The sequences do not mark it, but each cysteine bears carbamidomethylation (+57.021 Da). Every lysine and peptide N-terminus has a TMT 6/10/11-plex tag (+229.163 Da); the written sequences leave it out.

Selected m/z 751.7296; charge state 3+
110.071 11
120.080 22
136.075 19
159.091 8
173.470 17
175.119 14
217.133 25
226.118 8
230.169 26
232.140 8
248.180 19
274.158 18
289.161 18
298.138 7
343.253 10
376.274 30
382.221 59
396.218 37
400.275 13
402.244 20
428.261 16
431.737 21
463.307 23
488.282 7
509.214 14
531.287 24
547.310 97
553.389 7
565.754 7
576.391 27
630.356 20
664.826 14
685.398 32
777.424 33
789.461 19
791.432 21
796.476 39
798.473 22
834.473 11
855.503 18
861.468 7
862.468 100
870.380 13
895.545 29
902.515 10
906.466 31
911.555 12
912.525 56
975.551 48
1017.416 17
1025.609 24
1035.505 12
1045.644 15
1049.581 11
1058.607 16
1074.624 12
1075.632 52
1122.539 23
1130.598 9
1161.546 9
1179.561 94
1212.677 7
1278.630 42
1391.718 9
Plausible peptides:
- GLM[Oxidation]PFAIVGSEEFVEIGGR, probability 98%
Molecular formula: C99[13C]4H162N23[15N]O30S
Matched intensity: 49%
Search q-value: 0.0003
Protein match: Septin-type G domain-containing protein (CTHT_0011000, G0S0R8)
Position in protein: 219-237
Species: Chaetomium thermophilum
Labelled peaks: 120.080 (immonium F); 175.119 (y1); 230.169 (tag ion); 232.140 (y2); 289.161 (y3); 400.275 (b2); 402.244 (y4); 531.287 (y5); 547.310 (b3); 630.356 (y6); 777.424 (y7); 791.432 (b5); 798.473 (b6-CH4SO); 834.473 (a6); 862.468 (b6); 906.466 (y8); 911.555 (b7-CH4SO); 975.551 (b7); 1035.505 (y9); 1074.624 (b8); 1122.539 (y10); 1161.546 (y11-H2O); 1179.561 (y11); 1278.630 (y12); 1391.718 (y13)

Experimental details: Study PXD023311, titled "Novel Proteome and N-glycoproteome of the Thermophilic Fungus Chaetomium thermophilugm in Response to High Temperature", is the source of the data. The sample analysed here came from Thermochaetoides thermophila. The sample: strain: CGMCC 3.17990; material: mycelium; medium: CCM medium; time: 3 days growth; temperature: 30, 50 and 55 °C mixed in one TMT set; fraction: 7. The digesting enzyme was trypsin. Instrument: Q Exactive Plus (fragmentation by HCD).